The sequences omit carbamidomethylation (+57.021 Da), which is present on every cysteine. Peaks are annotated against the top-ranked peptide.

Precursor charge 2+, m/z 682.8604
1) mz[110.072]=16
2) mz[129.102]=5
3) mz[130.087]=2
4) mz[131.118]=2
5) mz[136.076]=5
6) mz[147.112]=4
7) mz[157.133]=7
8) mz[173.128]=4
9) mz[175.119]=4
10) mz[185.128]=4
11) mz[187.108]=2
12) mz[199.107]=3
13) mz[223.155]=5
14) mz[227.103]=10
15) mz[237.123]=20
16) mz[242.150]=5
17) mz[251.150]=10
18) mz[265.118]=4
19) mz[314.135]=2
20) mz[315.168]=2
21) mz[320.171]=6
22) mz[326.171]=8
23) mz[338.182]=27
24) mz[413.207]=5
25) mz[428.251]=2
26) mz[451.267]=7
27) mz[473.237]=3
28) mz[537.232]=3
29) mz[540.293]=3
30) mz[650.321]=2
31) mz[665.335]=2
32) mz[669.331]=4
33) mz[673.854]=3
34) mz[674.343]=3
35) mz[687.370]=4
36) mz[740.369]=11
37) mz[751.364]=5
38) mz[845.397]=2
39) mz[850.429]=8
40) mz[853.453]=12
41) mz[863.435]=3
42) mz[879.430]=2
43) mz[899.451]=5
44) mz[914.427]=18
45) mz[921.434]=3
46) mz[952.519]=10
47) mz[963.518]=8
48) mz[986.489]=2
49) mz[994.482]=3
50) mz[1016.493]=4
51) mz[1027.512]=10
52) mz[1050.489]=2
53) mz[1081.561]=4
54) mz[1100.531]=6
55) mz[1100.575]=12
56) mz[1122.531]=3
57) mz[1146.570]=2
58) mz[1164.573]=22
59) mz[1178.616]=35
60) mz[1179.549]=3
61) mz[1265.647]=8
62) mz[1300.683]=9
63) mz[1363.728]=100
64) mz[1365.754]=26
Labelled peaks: 175.12 y1 +R; 540.29 y4 +HT[Formyl]V; 669.33 y5 +E; 740.37 y6 +A; 853.45 y7 +I; 952.52 y8 +V; 1081.56 y9 +E; 1178.62 y10 +P; 1265.65 y11 +S; 187.11 b2 +VS; 413.21 b4 +PE; 673.85 p-H2O(2+); 674.34 p-NH3(2+); 314.14 internal SPE; 326.17 internal PEV; 110.07 imm. H
Assignment: VSPEVIAEHT[Formyl]VR
ID confidence: probable, 85%
Modified residues: formylation on T10 | Calculated monoisotopic mass: 1363.7096 Da | Mass error: -2.4 ppm | Bonds covered: 9 of 11 | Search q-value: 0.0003 | Neutral mass: 1363.706 Da | Order not shown by the fragments: H9-V11

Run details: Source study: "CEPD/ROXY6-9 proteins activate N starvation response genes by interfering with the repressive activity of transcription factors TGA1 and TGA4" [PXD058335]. The sample analysed here came from Arabidopsis thaliana. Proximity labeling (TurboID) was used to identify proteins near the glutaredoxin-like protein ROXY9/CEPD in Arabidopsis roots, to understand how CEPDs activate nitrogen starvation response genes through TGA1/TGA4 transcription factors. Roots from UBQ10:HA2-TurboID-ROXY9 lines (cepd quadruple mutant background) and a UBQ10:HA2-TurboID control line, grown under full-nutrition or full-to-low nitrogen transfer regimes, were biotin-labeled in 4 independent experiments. Experimental condition: strain: Col-0; material: root; treatment: biotin 150 µM, 1 h; extract: streptavidin pull-down of biotinylated proteins. Digestion enzyme: trypsin. MS instrument: Q Exactive HF. Fragment m/z values are singly charged equivalents where a charge could be assigned, and as recorded otherwise.